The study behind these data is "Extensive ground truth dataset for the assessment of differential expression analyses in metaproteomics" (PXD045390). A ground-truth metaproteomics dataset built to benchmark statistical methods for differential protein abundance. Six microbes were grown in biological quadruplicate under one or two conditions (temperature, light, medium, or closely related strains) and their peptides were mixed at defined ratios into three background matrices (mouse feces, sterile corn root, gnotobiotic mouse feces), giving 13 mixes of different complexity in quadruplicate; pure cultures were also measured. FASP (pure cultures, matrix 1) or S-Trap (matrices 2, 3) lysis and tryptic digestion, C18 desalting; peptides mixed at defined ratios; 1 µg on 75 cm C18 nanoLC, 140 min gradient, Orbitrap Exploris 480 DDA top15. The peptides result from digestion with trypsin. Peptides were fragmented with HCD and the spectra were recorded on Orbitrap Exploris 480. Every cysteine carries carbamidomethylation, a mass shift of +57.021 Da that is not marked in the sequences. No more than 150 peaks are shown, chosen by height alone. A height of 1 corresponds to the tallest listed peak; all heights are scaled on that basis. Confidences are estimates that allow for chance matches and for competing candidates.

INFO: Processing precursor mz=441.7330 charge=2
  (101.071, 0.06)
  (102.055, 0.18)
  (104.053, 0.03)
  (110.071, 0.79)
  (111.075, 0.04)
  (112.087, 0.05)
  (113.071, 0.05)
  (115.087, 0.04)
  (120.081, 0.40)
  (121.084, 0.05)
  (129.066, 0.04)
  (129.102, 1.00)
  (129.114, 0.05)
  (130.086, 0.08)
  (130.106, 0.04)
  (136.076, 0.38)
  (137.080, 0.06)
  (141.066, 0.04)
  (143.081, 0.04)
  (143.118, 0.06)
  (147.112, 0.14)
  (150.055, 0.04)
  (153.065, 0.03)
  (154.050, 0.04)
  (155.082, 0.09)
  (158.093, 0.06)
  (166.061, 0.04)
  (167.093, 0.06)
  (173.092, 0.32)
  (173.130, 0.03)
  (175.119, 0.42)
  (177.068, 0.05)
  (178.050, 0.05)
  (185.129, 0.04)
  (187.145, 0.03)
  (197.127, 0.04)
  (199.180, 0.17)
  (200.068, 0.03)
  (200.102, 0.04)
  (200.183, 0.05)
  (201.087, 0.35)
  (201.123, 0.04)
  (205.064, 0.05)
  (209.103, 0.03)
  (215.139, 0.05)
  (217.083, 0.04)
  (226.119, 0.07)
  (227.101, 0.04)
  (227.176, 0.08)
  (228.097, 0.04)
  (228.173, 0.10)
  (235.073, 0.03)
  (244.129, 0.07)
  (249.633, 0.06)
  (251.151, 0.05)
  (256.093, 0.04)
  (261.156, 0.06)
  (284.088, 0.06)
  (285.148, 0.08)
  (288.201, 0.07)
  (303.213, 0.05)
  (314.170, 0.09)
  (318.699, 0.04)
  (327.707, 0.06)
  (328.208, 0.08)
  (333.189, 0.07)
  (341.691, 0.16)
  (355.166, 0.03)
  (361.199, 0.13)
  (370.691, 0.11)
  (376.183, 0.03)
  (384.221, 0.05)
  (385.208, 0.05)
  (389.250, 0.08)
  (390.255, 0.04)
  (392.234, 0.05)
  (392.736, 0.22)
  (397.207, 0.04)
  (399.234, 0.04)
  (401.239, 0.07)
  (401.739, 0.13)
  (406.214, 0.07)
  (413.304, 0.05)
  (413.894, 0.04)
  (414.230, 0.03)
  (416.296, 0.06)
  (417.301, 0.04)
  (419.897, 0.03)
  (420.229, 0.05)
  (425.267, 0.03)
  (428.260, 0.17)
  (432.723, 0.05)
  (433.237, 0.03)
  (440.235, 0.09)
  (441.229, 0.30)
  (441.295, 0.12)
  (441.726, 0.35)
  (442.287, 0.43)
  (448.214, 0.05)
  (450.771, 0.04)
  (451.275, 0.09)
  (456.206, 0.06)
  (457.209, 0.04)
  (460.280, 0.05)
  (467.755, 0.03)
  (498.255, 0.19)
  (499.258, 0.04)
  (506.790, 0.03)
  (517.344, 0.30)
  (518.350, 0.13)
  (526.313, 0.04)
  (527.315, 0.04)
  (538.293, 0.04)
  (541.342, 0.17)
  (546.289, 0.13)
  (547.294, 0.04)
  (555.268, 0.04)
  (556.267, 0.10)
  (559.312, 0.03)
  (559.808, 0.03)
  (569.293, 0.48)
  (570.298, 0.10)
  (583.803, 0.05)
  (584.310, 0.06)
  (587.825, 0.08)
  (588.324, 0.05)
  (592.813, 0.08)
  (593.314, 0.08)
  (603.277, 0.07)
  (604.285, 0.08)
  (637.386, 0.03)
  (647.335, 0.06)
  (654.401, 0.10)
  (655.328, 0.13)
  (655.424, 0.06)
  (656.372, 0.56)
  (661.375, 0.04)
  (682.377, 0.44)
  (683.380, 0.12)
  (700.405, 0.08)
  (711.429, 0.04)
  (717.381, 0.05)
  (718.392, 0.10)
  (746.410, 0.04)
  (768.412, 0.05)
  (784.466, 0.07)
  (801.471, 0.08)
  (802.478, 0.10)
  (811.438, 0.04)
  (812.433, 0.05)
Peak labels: 102.055 E immonium | 110.071 H immonium | 111.075 H immonium iso1 | 112.087 R-NH3 immonium | 129.114 R immonium | 158.093 y1-NH3 | 173.092 a2 | 175.119 y1 | 201.087 b2 | 285.148 y4++ | 314.170 b3 | 341.691 y5++ | 361.199 y2 | 385.208 b4 | 397.207 y6-H2O++ | 406.214 y6++ | 432.723 precursor-H2O++ | 498.255 y3 | 499.258 y3 iso1 | 569.293 y4 | 570.298 y4 iso1 | 682.377 y5 | 683.380 y5 iso1
Match: AELAHWR [0.65]; alternatively AEIAHWR [0.30]
Looks chimeric with: M[+15.9949]GSEVFHTLRK/3 at m/z 440.90, with 147.112 y1 | 205.064 b2 | 303.213 y2 | 416.296 y3 | 517.344 y4 | 654.401 y5 | 801.471 y6